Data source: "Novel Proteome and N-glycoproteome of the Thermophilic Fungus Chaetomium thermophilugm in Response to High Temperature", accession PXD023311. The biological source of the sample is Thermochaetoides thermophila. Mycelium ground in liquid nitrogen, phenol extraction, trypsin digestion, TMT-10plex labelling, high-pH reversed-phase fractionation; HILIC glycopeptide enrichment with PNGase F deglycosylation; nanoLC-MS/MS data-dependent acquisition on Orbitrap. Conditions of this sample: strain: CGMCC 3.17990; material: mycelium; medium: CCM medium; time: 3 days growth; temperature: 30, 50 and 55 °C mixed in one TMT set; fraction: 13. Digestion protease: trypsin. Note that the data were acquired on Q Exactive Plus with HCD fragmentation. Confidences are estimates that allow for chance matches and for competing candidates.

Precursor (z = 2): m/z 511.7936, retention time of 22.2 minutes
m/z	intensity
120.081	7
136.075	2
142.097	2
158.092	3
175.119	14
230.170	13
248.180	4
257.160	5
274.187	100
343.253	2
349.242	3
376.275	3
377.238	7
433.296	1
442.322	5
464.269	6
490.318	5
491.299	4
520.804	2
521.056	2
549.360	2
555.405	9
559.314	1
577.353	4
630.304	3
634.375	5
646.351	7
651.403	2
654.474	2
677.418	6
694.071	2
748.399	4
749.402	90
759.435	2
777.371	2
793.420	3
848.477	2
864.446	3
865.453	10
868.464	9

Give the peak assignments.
{"120.081": "Imm-F", "158.092": "y1-NH3", "175.119": "y1", "230.170": "intact tag", "257.160": "y2-NH3", "274.187": "y2", "349.242": "a1", "377.238": "b1", "464.269": "b2", "549.360": "a3", "559.314": "y5", "577.353": "b3", "634.375": "b4", "646.351": "y6", "749.402": "b5", "848.477": "b6"}

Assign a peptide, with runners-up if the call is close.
{"[TMT6plex]-FSLGDVR": "confident, 99%"}

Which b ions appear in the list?
b1, b2, b3, b4, b5 and b6.

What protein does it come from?
Methyltransferase domain-containing protein (CTHT_0046870, G0S9R5, Chaetomium thermophilum), residues 107 to 113.

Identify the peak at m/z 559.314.
The peak at m/z 559.314 is assigned to y5, which represents the last 5 residues (LGDVR), charge 1+.

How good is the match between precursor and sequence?
The mass error is -3.2 ppm, as the calculated m/z is 511.7952.